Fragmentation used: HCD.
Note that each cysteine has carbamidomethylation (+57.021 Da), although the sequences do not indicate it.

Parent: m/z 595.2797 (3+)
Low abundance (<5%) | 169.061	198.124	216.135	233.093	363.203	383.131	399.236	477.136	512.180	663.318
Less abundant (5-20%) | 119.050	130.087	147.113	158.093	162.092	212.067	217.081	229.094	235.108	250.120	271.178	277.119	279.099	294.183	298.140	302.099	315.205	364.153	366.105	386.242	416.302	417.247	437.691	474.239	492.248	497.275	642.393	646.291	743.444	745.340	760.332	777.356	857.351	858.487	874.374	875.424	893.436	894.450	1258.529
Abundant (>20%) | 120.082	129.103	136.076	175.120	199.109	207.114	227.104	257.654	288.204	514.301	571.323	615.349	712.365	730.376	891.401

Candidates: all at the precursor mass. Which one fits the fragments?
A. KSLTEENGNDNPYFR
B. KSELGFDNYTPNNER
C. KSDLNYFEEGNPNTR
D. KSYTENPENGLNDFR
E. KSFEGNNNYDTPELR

Answer: E

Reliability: 0.99
Explained peaks: F immonium (120.082), Y immonium (136.076), y1-NH3 (158.093), y1 (175.120), b2-H2O (198.124), b2-NH3 (199.109), internal-SF-CO (207.114), b2 (216.135), internal-DT (217.081), internal-PE (227.104), internal-NN (229.094), internal-SF (235.108), y4++ (257.654), y2-NH3 (271.178), internal-FE (277.119), internal-YD (279.099), y2 (288.204), b3 (363.203), internal-SFE (364.153), y3-H2O (399.236), y3 (417.247), b8-NH3++ (437.691), b4-H2O (474.239), b4 (492.248), y4-NH3 (497.275), y4 (514.301), y5 (615.349), b6-NH3 (646.291), b6 (663.318), y6-H2O (712.365), y6 (730.376), b7-NH3 (760.332), b7 (777.356), b8-NH3 (874.374), y7-H2O (875.424), b8 (891.401), y7 (893.436)